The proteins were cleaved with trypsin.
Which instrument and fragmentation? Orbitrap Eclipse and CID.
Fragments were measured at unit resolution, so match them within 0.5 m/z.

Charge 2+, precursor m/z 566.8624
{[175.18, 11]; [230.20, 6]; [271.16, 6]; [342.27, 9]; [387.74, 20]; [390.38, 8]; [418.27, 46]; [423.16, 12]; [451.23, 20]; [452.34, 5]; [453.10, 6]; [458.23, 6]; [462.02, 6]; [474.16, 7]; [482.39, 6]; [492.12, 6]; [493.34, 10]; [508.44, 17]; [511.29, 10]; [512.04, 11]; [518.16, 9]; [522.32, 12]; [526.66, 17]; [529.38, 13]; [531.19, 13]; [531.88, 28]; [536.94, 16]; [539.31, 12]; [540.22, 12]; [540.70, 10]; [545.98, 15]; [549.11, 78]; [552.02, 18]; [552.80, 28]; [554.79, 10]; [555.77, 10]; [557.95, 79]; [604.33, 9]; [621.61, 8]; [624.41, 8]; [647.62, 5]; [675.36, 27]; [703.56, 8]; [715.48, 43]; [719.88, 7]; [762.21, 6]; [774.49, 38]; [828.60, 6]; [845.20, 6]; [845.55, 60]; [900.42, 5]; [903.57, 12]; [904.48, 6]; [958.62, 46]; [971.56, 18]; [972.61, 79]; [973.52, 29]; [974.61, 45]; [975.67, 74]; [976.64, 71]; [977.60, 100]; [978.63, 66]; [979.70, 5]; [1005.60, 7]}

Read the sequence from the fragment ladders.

The precursor, m/z 566.8624 with charge state 2+, has neutral mass 1131.710 Da.

Stepping through the y ions from the C-terminus, beginning from water plus a proton (19.018):
y1 175.18: +156.16 = R
y(n) 458.23: +283.05 = a gap that could be P + W
y(n) 529.38: +71.15 = A
y(n) 715.48: +186.10 = W
Mass difference, last y ion to MH+: 417.24 = L/I with the terminal +304.21

b series, read from the N-terminus, beginning at a proton (1.007):
b1 418.27: +417.26 = L/I with the terminal +304.21
b2 604.33: +186.06 = W
b3 675.36: +71.03 = A
b4 774.49: +99.13 = V
b5 845.55: +71.06 = A
b6 958.62: +113.07 = L/I
The whole peptide (MH+ - H2O) lies 156.09 above the last b ion, matching R

The match is [TMTpro]-LWAVALR (calculated mass 1131.709 Da). Caveat: nothing in these steps tells L from I.

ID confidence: very high
Annotated peaks:
557.95 → p-H2O 2+
845.55 → b5
418.27 → b1
958.62 → b6
715.48 → y6
774.49 → b4
675.36 → b3
529.38 → y5
175.18 → y1
604.33 → b2
342.27 → y3-NH3
390.38 → a1
271.16 → y2-NH3
458.23 → y4